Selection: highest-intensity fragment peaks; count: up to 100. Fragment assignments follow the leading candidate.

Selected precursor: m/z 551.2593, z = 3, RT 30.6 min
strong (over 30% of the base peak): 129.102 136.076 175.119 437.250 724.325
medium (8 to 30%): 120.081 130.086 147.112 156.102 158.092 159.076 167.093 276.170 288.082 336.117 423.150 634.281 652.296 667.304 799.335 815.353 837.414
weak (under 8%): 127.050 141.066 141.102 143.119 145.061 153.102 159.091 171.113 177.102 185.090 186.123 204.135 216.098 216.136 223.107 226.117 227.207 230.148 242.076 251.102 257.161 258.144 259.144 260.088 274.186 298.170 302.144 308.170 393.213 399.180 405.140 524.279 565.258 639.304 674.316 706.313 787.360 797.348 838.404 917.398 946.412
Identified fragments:
m/z 175.119: y1 +R
m/z 274.186: y2 +V
m/z 437.250: y3 +Y
m/z 667.304: y5 +DD
m/z 724.325: y6 +G
m/z 837.414: y7 +L
m/z 230.148: b2 +KT
m/z 393.213: b3 +Y
m/z 565.258: b4 +D[Carbamidomethyl]
m/z 652.296: b5 +S
m/z 815.353: b6 +Y
m/z 158.092: y1-NH3
m/z 257.161: y2-NH3
m/z 706.313: y6-H2O
m/z 634.281: b5-H2O
m/z 797.348: b6-H2O
m/z 399.180: b6-H2O++
m/z 787.360: a6
m/z 143.119: int(LG-CO)
m/z 171.113: int(LG)
m/z 223.107: int(SY-CO)
m/z 242.076: int(D[Carbamidomethyl]S-H2O)
m/z 251.102: int(SY)
m/z 260.088: int(D[Carbamidomethyl]S)
m/z 288.082: int(GDD)
m/z 336.117: int(YD[Carbamidomethyl])
m/z 405.140: int(YD[Carbamidomethyl]S-H2O)
m/z 423.150: int(YD[Carbamidomethyl]S)
m/z 136.076: imm Y
Assignment: KTYD[Carbamidomethyl]SYLGDDYVR (confidence 90%)
PTMs: carbamidomethylation on D4; Calculated mass: 1650.7526 Da; Error: +2.1 ppm; Matched intensity: 61%; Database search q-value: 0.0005; Protein's organism: Bos taurus; Order taken from the database: K1-T2

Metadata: The origin of the sample is Megalocytivirus sp. Experimental condition: strain: FD201807; material: supernatant of virus-infected cells; genome: OQ475017. The digesting enzyme was trypsin. Acquisition: HCD on Q Exactive HF.